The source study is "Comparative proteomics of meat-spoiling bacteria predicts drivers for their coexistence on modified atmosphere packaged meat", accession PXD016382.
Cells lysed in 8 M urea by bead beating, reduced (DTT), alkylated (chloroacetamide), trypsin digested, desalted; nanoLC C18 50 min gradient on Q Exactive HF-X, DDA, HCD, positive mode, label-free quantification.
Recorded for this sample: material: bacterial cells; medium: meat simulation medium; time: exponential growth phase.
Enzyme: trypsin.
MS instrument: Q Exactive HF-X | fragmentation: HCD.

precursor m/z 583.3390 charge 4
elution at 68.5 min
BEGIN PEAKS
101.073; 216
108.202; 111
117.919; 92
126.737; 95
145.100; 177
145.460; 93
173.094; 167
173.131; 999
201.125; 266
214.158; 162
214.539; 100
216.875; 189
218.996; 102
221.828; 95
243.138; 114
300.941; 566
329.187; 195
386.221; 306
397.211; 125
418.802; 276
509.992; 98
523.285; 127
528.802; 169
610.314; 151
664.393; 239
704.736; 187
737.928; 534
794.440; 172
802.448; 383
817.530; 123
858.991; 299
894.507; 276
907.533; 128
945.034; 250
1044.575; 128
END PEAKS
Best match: SIQLTALEFGILHLLASHPNR
Assignment confidence: 99%
Modified residues: none | Molecular formula: C106H172N30O29 | Calculated mass: 2329.2906 Da | Share of listed intensity explained: 66% | Bond coverage: 14 of 20 | Source protein: DNA-binding response regulator (CKN69_02340, A0A2R8A4P0) | Neutral mass: 2329.327 Da | Stretches of unproven order: S1-I2, G10-L12, L15-A16, P19-R21
Fragment assignments: immonium Q 101.073, int TA-CO 145.100, int TA 173.094, a2 173.131, b2 201.125, int LE 243.138, b3 329.187, y3 386.221, y4 523.285, y5 610.314, y12 2+ 664.393, y13 2+ 737.928, y7 794.440, y14 2+ 802.448, y15 2+ 858.991, y16 2+ 894.507, y8 907.533, y17 2+ 945.034, y9 1044.575